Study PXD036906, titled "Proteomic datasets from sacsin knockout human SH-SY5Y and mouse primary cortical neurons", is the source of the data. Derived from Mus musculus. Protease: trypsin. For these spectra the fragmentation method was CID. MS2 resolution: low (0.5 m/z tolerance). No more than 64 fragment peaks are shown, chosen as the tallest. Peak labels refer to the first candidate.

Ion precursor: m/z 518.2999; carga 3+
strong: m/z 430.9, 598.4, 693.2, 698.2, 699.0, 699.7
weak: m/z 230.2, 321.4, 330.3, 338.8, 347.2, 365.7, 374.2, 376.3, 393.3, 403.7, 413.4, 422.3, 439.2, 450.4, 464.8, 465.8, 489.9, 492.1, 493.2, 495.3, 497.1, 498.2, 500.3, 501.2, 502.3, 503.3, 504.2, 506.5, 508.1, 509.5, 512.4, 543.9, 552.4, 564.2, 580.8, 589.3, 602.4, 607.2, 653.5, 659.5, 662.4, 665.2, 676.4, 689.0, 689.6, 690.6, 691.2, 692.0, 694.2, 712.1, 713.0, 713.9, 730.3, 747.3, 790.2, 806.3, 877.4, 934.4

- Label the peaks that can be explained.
  y6(2+) at 430.9, b4 at 693.2, parent-H2O(3+) at 512.4, y1 at 376.3, b9(2+) at 589.3, b4 13C at 694.2, b5 at 806.3, y5-NH3 at 730.3, b6 at 877.4, b3 at 564.2, y3-NH3 at 602.4, b8-H2O(2+) at 502.3, y4(2+) at 338.8, b1 at 393.3, b7 at 934.4

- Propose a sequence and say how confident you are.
  (+229.16)-YGNELAGSRK(+229.16) (very strong, 99%)

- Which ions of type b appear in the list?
  b1, b3, b4, b5, b6, b7 and b9.

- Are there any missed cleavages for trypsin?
  Total missed: 1 (after R9).

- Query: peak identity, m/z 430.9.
  It is y6(2+) at m/z 430.9: the last 6 residues (LAGSRK), charge 2+.

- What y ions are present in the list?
  y1, y4 and y6.